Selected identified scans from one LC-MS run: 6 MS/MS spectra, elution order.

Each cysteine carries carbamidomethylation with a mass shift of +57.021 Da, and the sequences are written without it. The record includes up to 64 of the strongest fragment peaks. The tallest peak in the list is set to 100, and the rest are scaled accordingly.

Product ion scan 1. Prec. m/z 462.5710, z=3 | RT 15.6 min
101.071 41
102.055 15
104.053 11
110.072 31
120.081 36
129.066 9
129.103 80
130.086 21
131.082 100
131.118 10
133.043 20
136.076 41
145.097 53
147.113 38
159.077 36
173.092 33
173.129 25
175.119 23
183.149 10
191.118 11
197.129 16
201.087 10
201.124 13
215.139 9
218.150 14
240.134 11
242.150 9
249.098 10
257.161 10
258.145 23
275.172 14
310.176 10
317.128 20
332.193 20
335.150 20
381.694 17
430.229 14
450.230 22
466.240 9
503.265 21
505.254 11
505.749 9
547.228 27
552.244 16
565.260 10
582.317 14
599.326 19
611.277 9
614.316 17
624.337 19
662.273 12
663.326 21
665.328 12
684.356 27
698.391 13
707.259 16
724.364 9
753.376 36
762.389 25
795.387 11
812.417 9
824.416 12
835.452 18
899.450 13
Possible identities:
1. SASLQHVNNM(+15.99)IR, fairly high, 90%
PTMs: oxidation on M10
Ion assignments: 131.082 (a2), 101.071 (Imm-Q), 159.077 (b2), 110.072 (Imm-H), 762.389 (y6), 175.119 (y1), 450.230 (y7(2+)), 663.326 (y5), 599.326 (y5-CH4SO), 835.452 (y7-CH4SO), 381.694 (y6(2+)), 614.316 (y10(2+)), 582.317 (y10-CH4SO(2+)), 899.450 (y7), 698.391 (y6-CH4SO), 104.053 (Imm-M), 505.749 (y8-NH3(2+)), 466.240 (int. SLQH)

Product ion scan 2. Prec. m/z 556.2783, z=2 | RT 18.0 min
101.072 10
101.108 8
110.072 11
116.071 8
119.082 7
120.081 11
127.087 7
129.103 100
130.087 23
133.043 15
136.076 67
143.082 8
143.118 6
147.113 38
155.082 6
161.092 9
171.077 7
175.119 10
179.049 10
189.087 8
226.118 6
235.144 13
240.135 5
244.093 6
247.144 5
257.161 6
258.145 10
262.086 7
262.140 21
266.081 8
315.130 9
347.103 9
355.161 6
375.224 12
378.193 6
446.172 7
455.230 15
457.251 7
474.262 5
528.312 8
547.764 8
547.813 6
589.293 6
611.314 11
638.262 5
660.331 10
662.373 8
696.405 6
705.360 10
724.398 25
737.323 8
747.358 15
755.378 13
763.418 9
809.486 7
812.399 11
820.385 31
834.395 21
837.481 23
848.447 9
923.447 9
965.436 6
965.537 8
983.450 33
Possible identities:
1. KYDACVLDK, high, 99%
PTMs: only the fixed ones
Ion assignments: 129.103 (y1-H2O), 136.076 (Imm-Y), 147.113 (y1), 983.450 (y8), 820.385 (y7), 130.087 (y1-NH3), 262.140 (y2), 133.043 (Imm-C(cam)), 375.224 (y3), 705.360 (y6), 347.103 (int. DAC), 547.764 (precursor-NH3(2+)), 101.108 (a1), 737.323 (b6), 446.172 (int. DACV), 965.436 (b8), 638.262 (b5)

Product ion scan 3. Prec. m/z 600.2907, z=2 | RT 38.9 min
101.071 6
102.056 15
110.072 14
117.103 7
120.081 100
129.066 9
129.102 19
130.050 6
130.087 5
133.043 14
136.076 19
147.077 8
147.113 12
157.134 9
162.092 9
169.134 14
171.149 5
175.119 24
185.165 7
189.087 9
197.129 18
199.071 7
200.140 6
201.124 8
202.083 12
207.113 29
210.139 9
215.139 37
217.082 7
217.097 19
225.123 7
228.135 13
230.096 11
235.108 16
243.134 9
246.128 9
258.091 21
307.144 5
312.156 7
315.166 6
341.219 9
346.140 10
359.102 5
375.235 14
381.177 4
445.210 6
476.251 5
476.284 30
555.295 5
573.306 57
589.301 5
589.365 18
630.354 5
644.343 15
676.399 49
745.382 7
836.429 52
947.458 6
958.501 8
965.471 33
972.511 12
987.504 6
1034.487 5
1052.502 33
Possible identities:
1. FSECSLTSIR, high, 99%
PTMs: only the fixed ones
Ion assignments: 120.081 (Imm-F), 836.429 (y7), 676.399 (y6), 215.139 (int. LT), 1052.502 (y9), 965.471 (y8), 476.284 (y4), 207.113 (a2), 175.119 (y1), 217.097 (b2-H2O), 589.365 (y5), 197.129 (int. LT-H2O), 235.108 (b2), 102.056 (Imm-E), 133.043 (Imm-C(cam)), 375.235 (y3), 346.140 (b3-H2O), 189.087 (int. TS), 201.124 (int. SL), 217.082 (int. SE), 199.071 (int. SE-H2O), 947.458 (y8-H2O), 1034.487 (y9-H2O)

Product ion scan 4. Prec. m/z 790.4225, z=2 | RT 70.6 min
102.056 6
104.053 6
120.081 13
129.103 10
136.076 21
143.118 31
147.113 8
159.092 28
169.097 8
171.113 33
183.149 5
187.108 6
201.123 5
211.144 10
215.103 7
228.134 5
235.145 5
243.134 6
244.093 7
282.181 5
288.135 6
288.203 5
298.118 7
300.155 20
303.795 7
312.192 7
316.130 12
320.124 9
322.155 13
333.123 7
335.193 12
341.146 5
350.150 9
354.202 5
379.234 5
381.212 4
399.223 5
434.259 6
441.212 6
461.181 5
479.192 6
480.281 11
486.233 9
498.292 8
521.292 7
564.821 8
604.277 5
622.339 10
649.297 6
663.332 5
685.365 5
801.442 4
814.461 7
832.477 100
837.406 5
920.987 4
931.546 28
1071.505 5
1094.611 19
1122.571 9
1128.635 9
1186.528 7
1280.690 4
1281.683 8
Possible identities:
1. GLEWYVPLTSVTSK, high, 99%
PTMs: none
Ion assignments: 832.477 (y8), 171.113 (b2), 143.118 (a2), 159.092 (Imm-W), 931.546 (y9), 136.076 (Imm-Y), 300.155 (b3), 1094.611 (y10), 322.155 (int. WY-CO), 335.193 (y3), 316.130 (int. EW), 129.103 (y1-H2O), 622.339 (y6), 211.144 (int. PL), 486.233 (b4), 350.150 (int. WY), 498.292 (int. PLTSV), 147.113 (y1), 169.097 (int. SV-H2O), 312.192 (int. PLT), 521.292 (y5), 814.461 (y8-H2O), 298.118 (int. EW-H2O), 288.135 (int. EW-CO), 649.297 (b5), 243.134 (int. LE), 102.056 (Imm-E), 187.108 (int. SV), 479.192 (int. EWY), 434.259 (y4), 183.149 (int. PL-CO), 201.123 (int. VT), 399.223 (int. PLTS), 461.181 (int. EWY-H2O), 1280.690 (y11)

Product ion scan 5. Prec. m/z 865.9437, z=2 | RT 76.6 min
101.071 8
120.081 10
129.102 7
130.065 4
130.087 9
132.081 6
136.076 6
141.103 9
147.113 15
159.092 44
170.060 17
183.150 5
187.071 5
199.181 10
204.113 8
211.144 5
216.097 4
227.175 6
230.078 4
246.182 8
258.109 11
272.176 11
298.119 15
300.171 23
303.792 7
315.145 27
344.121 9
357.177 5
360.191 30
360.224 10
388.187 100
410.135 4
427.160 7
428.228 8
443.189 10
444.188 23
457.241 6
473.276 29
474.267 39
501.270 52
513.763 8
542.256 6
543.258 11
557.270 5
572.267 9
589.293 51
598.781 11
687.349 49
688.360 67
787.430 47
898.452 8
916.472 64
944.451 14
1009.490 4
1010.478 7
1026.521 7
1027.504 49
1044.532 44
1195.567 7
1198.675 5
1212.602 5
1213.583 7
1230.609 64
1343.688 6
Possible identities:
1. (-17.03)-QYIIWQEVVDNNVK, high, 99%
PTMs: cyclisation to pyroglutamate on the N-terminus
Ion assignments: 388.187 (b3), 688.360 (y6), 916.472 (y8), 1230.609 (y10), 501.270 (b4), 589.293 (y5), 687.349 (b5), 1027.504 (y9-NH3), 787.430 (y7), 1044.532 (y9), 159.092 (Imm-W), 474.267 (y4), 360.191 (a3), 473.276 (a4), 315.145 (int. WQ), 444.188 (int. WQE), 300.171 (int. IW), 147.113 (y1), 944.451 (b7), 272.176 (int. IW-CO), 258.109 (int. QE), 543.258 (int. WQEV), 360.224 (y3), 443.189 (int. VDNN), 199.181 (int. II-CO), 344.121 (int. DNN), 572.267 (y5-NH3), 130.087 (y1-NH3), 513.763 (y9-H2O(2+)), 101.071 (Imm-Q), 428.228 (int. IWQ), 246.182 (y2), 1026.521 (y9-H2O), 129.102 (y1-H2O), 1213.583 (y10-NH3), 457.241 (y4-NH3), 136.076 (Imm-Y), 227.175 (int. II), 1343.688 (y11), 357.177 (int. QEV), 557.270 (int. IWQE), 1212.602 (y10-H2O), 230.078 (int. DN)

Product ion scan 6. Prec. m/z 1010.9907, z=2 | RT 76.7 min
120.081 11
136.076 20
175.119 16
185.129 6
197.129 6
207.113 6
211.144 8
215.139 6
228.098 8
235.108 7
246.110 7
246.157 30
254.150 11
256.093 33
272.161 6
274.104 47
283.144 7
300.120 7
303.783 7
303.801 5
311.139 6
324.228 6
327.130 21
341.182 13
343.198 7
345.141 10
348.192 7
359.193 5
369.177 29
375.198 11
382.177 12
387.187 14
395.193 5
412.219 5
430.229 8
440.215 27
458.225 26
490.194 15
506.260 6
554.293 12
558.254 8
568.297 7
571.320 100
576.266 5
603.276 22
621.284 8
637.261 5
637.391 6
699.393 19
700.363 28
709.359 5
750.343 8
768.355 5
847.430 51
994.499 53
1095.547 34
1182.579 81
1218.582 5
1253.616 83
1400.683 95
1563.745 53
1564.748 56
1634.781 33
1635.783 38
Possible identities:
1. DGTIAYFASTFFEPVEAR, high, 99%
PTMs: none
Ion assignments: 571.320 (y5), 1400.683 (y12), 1253.616 (y11), 1182.579 (y10), 1564.748 (y13 M+1), 1563.745 (y13), 994.499 (y8), 847.430 (y7), 274.104 (b3), 1635.783 (y14 M+1), 1095.547 (y9), 256.093 (b3-H2O), 1634.781 (y14), 246.157 (y2), 369.177 (b4-H2O), 700.363 (y6), 440.215 (b5-H2O), 458.225 (b5), 603.276 (b6-H2O), 136.076 (Imm-Y), 175.119 (y1), 387.187 (b4), 382.177 (int. AYF), 554.293 (y5-NH3), 120.081 (Imm-F), 375.198 (y3), 254.150 (int. GTI-H2O), 430.229 (a5), 621.284 (b6), 750.343 (b7-H2O), 283.144 (int. YF-CO), 348.192 (int. IAY), 343.198 (int. GTIA), 235.108 (int. AY), 246.110 (a3), 272.161 (int. GTI), 185.129 (int. IA), 197.129 (int. PV), 207.113 (int. AY-CO), 215.139 (int. TI), 311.139 (int. YF), 359.193 (a4), 768.355 (b7)

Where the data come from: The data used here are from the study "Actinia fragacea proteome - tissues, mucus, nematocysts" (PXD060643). Sample: Actinia fragacea. The digest was prepared with trypsin. Data were collected with HCD fragmentation on Q Exactive HF.